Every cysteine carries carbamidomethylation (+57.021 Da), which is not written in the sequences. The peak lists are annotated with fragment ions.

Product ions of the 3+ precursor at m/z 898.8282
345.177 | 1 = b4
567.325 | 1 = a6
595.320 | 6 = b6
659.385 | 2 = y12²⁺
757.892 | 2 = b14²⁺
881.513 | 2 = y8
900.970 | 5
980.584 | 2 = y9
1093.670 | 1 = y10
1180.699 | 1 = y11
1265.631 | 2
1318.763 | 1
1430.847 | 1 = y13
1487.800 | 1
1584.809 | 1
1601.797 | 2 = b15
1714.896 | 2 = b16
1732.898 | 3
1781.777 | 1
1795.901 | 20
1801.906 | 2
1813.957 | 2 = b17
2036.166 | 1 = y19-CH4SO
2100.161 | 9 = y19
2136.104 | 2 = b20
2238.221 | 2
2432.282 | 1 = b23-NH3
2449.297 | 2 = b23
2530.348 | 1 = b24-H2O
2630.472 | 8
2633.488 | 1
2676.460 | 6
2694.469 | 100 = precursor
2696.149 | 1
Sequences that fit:
* SSGLLHPQM(+15.99)SPLLHSLVGQHILSVK | 85%
Modified residues: oxidation on M9
Calculated monoisotopic mass: 2693.4687 Da
Precursor mass error: -2.2 ppm
Explained intensity: 72%
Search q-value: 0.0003
Source protein: Multifunctional protein CAD (Cad, B2RQC6)
Position in protein: 1906-1930
Taxon: Mus musculus
Residues the ladder does not order: S1-L4, L5-H6, P7-L12, G18-H20, I21-S23, V24-K25

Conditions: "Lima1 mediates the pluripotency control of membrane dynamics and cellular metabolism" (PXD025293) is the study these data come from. Material from Mus musculus was analysed. Digestion was done with trypsin. Instrument for these spectra: timsTOF Pro. Note that fragments of known charge are reported as if singly charged.